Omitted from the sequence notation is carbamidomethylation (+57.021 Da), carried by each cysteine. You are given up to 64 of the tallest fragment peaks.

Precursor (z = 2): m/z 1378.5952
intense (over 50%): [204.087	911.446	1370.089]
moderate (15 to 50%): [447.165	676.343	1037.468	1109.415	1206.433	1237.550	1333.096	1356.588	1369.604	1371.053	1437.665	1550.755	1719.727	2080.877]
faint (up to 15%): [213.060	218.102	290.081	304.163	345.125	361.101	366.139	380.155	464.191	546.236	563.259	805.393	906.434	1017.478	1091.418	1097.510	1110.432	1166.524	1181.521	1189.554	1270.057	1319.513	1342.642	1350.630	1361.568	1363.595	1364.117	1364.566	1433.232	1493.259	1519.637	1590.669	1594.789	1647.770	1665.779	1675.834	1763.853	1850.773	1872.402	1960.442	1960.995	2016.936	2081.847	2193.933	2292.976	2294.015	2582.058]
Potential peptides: {"MSCPSCPDRDISIAEMTELVCER": "almost certain"}
Modifications: only the fixed ones; Chemical formula: C109H182N32O41S5; Theoretical neutral mass: 2755.1744 Da; Share of listed intensity explained: 64%; Cleavages seen: 18 of 22; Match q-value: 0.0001; Precursor neutral mass: 2755.176 Da; Residues whose order the peaks leave open: M1-C3, P4-S5, P7-D8
Peak identities:
mz,ion
290.081,int. CE
304.163,y2
345.125,int. SCP
361.101,b3-H2O
447.165,y3-NH3
464.191,y3
546.236,y4-NH3
563.259,y4
676.343,y5
805.393,y6
906.434,y7
911.446,y15²⁺
1017.478,y17²⁺
1037.468,y8
1091.418,b9
1097.510,y18²⁺
1166.524,y9
1189.554,y20²⁺
1206.433,b10
1237.550,y10
1319.513,b11
1350.630,y11
1369.604,precursor-H2O²⁺
1370.089,precursor-NH3²⁺
1437.665,y12
1519.637,b13
1550.755,y13
1590.669,b14
1647.770,y14-H2O
1665.779,y14
1719.727,b15
1850.773,b16
2016.936,y17-NH3
2080.877,b18
2193.933,b19
2292.976,b20
2582.058,b22

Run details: The sample derives from Dreissena polymorpha. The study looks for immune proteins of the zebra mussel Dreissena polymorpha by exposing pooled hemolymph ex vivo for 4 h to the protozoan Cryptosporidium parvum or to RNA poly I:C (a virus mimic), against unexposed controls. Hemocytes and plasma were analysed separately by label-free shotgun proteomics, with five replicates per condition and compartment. Digestion was done with trypsin. Spectra from Q Exactive HF.